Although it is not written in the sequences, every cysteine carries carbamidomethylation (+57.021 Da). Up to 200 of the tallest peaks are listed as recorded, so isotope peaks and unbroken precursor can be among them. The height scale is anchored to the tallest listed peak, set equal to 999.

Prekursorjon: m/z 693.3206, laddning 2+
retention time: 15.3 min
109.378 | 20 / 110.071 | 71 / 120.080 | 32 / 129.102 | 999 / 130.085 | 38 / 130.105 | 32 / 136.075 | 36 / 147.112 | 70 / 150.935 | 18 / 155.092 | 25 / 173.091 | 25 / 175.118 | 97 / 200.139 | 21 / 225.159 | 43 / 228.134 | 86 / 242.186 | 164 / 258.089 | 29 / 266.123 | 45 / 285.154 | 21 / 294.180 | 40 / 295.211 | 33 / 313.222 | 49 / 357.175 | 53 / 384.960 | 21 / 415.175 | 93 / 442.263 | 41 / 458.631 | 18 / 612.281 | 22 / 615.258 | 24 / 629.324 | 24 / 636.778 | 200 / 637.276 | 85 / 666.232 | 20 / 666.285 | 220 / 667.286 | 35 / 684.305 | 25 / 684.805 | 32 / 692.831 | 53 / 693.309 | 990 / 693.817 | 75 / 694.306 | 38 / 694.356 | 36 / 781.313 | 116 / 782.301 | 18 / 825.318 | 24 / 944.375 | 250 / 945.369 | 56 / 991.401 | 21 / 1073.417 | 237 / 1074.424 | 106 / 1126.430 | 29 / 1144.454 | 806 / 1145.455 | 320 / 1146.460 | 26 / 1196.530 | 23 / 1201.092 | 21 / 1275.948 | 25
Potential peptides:
1) LKAEYDTCTER: 0.99
PTMs: only the fixed ones
Chemical formula: C57H92N16O22S
Precursor error: -1.9 ppm
Backbone bonds with an ion: 7 of 10
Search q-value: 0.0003
Source protein: Cytochrome b-c1 complex subunit 6, mitochondrial-like (LOC116295505, A0A6P8HS37)
Precursor neutral mass: 1384.627 Da
Residues whose order the peaks leave open: T7-E10
What each peak is: immonium Y = 136.075, y1 = 175.118, KA internal = 200.139, b2-NH3 = 225.159, b2 = 242.186, b3-H2O = 295.211, b3 = 313.222, b4 = 442.263, y10^2 = 636.778, y10^2 isotope = 637.276, y5 = 666.285, y5 isotope = 667.286, precursor-NH3^2 = 684.805, y6 = 781.313, y7 = 944.375, y8 = 1073.417, y8 isotope = 1074.424, y9 = 1144.454, y9 isotope = 1145.455, y9 2nd isotope = 1146.460

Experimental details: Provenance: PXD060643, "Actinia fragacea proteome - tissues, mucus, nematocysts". Origin (species): Actinia fragacea. Experimental condition: material: nematocysts; extract: SDT buffer protein extract, trypsin digest. Proteolytic enzyme: trypsin. The mass spectrometer used for acquisition was Q Exactive HF.